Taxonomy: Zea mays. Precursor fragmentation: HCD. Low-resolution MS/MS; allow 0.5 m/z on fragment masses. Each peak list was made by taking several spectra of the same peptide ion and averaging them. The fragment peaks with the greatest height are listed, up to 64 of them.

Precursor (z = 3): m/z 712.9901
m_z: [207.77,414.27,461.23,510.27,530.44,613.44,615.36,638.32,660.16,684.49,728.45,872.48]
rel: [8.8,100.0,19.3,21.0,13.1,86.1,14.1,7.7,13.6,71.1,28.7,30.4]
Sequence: KNEASS(ph)EPLNDSTAAQPAAR 50% / KNEAS(ph)SEPLNDSTAAQPAAR 35% / other 15%
Peak assignments, taking the likeliest candidate: y4 (414.27), y4^2+ (207.77), y6 +AQ (613.44), y7 +A (684.49), y9 +ST (872.48), b5 (530.44), b7-H3PO4 (728.45)